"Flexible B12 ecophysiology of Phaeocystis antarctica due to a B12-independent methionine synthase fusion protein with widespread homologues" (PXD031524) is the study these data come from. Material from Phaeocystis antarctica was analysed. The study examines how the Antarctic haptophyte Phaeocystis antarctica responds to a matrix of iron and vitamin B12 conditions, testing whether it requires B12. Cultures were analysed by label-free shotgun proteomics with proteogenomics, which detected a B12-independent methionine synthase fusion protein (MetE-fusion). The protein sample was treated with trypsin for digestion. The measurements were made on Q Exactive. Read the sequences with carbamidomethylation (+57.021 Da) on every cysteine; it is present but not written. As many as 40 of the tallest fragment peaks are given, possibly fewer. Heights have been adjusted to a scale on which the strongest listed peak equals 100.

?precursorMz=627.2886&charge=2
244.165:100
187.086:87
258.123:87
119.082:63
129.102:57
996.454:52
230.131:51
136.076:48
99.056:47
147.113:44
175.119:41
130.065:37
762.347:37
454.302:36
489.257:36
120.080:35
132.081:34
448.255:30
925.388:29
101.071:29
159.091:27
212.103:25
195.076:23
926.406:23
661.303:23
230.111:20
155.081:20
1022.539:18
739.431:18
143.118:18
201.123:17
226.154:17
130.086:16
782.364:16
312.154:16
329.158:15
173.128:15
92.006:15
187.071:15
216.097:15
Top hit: AWAYTGDWQR
Posterior probability: 99%
Modified residues: none
Formula: C58H76N16O16
Calculated mass: 1252.5625 Da
Intensity explained: 33%
Backbone bonds with an ion: 6 of 9
Taxon: Phaeocystis antarctica
Explained peaks: b2 = 258.123, y8 = 996.454, a2 = 230.131, immonium Y = 136.076, y1 = 175.119, y6 = 762.347, y3 = 489.257, immonium Q = 101.071, immonium W = 159.091, y5 = 661.303, b3 = 329.158